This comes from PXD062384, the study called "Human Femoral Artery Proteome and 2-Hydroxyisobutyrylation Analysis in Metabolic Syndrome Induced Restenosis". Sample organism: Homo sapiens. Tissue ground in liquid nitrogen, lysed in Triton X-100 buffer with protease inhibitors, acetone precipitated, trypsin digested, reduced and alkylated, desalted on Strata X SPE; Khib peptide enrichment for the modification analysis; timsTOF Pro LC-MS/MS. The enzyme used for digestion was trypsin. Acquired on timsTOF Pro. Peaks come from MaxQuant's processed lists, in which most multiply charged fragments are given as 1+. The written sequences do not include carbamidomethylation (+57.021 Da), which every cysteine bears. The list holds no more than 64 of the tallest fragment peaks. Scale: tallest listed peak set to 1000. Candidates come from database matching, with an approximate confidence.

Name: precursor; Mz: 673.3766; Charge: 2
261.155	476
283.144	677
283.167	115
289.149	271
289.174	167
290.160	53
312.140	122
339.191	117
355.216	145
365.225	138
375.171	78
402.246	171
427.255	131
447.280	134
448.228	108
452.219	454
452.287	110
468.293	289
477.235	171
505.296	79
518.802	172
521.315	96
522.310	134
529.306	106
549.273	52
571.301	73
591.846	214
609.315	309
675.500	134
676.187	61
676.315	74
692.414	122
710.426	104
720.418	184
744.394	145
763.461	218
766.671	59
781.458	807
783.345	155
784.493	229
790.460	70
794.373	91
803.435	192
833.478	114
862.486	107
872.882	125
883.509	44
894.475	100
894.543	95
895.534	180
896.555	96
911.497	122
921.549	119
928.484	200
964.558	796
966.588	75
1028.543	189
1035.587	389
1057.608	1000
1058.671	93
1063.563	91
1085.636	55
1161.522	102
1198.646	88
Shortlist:
* NLEPIITLYNR [40%]
Ions assigned: 452.219 (y3), 781.458 (b7), 894.543 (b8), 1057.608 (b9)